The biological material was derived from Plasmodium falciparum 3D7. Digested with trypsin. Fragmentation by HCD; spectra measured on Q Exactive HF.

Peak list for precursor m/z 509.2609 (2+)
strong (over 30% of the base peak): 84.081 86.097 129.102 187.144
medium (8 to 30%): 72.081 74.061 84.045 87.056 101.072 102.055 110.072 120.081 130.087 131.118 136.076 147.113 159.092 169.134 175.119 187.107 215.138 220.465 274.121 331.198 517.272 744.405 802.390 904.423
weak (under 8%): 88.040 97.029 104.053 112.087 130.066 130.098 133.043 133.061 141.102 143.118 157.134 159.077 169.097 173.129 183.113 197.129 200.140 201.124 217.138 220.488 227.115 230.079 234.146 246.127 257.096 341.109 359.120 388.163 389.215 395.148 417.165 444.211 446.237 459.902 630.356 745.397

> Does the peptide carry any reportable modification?
Yes, namely carbamidomethylation on C2.

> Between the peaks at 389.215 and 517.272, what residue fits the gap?
The residue mass of glutamine (Q) is 128.059, which matches the gap of 128.057.

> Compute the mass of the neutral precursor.
1016.507 Da, obtained as 2 × (m/z − 1.00728).

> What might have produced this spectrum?
LC[Carbamidomethyl]NIQVDR
Est. probability: 0.99

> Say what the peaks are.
{"72.081": "Imm-V", "84.045": "Imm-Q-NH3", "86.097": "Imm-L/I", "87.056": "Imm-N", "88.040": "Imm-D", "101.072": "Imm-Q", "112.087": "Imm-R-NH3", "133.043": "Imm-C(cam)", "175.119": "y1", "246.127": "a2", "274.121": "b2", "388.163": "b3", "389.215": "y3", "444.211": "y7-NH3++", "517.272": "y4", "630.356": "y5", "744.405": "y6", "904.423": "y7"}

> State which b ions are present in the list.
b2 and b3.